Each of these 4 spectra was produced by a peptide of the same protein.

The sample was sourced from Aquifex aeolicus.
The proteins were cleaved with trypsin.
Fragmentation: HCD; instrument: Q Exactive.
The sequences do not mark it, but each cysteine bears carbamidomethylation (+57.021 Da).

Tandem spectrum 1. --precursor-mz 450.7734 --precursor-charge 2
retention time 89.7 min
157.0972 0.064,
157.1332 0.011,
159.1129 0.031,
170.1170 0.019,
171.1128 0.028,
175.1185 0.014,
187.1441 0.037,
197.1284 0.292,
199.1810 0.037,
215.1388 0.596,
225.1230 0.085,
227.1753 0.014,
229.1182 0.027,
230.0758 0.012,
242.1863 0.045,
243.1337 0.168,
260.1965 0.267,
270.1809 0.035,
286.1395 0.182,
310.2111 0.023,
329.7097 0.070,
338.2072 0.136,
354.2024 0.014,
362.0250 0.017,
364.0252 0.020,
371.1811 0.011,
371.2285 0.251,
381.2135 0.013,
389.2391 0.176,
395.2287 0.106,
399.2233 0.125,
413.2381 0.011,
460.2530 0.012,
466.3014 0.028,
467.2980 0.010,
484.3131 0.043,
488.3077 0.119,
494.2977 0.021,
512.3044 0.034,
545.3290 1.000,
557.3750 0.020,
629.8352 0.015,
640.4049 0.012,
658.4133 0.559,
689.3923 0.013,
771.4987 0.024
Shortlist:
#1 ELLGVELK (prob. 99%)
Labelled peaks: y2 (260.1965), y3 (389.2391), y4 (488.3077), y5 (545.3290), y6 (658.4133), y6 2+ (329.7097), y7 (771.4987), b2 (243.1337), b4 (413.2381), b5 (512.3044), y2-H2O (242.1863), y3-H2O (371.2285), y6-H2O (640.4049), b2-H2O (225.1230), b3-H2O (338.2072), b4-H2O (395.2287), b5-H2O (494.2977), a2 (215.1388), a5 (484.3131), internal-GV (157.0972), internal-LG (171.1128), internal-LL-CO (199.1810), internal-LL (227.1753), internal-VE (229.1182), internal-LGV (270.1809), internal-GVE (286.1395), internal-LGVE (399.2233)

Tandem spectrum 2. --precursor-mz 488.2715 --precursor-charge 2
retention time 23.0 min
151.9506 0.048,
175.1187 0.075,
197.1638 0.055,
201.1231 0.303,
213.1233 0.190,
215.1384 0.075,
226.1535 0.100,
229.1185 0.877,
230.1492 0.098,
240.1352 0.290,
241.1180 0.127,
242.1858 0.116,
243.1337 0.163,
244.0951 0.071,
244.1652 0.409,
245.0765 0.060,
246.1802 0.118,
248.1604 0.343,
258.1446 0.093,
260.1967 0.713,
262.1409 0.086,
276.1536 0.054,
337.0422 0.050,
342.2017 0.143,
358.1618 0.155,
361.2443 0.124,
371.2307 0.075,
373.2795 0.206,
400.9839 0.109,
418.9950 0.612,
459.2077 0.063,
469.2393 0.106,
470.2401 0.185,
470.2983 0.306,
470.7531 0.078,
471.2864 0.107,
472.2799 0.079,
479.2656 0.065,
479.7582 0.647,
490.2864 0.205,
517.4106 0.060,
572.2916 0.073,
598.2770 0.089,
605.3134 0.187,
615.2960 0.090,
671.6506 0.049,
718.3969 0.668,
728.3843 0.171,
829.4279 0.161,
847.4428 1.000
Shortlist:
#1 KEIDELTK (prob. 99%)
Labelled peaks: y2 (248.1604), y3 (361.2443), y4 (490.2864), y5 (605.3134), y6 (718.3969), y7 (847.4428), b2 (258.1446), b3 (371.2307), b5 (615.2960), b6 (728.3843), b7 (829.4279), y4-H2O (472.2799), b2-H2O (240.1352), b2-NH3 (241.1180), b5-NH3 (598.2770), a2 (230.1492), p-H2O 2+ (479.2656), p-NH3 2+ (479.7582), internal-ID-CO (201.1231), internal-LT (215.1384), internal-ID (229.1185), internal-EI (243.1337), internal-DE (245.0765), internal-EID (358.1618), internal-DELT (459.2077)

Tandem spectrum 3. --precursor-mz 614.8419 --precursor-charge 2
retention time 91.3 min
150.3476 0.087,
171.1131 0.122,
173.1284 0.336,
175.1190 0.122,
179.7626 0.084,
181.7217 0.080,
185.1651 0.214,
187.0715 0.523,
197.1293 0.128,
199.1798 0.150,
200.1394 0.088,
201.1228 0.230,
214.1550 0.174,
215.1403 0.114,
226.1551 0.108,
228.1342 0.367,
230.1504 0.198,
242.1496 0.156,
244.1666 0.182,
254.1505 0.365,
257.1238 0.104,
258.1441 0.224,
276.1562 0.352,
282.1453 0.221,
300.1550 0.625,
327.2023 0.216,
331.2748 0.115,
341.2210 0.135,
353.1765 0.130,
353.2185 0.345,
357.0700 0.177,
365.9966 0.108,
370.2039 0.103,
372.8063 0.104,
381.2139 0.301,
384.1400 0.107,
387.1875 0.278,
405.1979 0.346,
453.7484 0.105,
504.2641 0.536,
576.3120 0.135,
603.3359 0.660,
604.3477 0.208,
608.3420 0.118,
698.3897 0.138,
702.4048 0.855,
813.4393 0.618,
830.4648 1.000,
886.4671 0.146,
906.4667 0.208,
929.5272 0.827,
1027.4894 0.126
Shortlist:
#1 EGIVQVVVEEK (prob. 99%)
Labelled peaks: y2 (276.1562), y3 (405.1979), y4 (504.2641), y5 (603.3359), y6 (702.4048), y7 (830.4648), y8 (929.5272), b2 (187.0715), b3 (300.1550), y2-H2O (258.1441), y3-H2O (387.1875), y7-NH3 (813.4393), b3-H2O (282.1453), b4-H2O (381.2139), b6-H2O (608.3420), internal-GI (171.1131), internal-VQ-CO (200.1394), internal-VQ (228.1342), internal-VQV (327.2023), internal-IVQ (341.2210)

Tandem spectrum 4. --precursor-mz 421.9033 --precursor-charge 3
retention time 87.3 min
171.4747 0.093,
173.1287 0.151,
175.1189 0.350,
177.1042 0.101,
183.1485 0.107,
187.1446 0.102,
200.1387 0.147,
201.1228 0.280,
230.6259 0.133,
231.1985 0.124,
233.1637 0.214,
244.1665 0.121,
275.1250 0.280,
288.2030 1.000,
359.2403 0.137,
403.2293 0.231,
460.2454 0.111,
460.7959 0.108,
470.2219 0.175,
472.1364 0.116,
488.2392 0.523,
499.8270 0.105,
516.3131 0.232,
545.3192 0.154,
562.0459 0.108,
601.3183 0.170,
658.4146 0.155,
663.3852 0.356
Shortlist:
#1 HHGGVIFIDLR (prob. 99%)
Labelled peaks: y1 (175.1189), y2 (288.2030), y3 (403.2293), y4 (516.3131), y5 (663.3852), b2 (275.1250), b5 (488.2392), b6 (601.3183), b5-H2O (470.2219)

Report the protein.
Aspartate--tRNA(Asp/Asn) ligase (aspS, O67589).

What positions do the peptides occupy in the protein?
HHGGVIFIDLR (37-47), EGIVQVVVEEK (50-60), ELLGVELK (269-276), KEIDELTK (342-349).

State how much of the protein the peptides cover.
Sequence coverage is 6% (38 of 603 residues).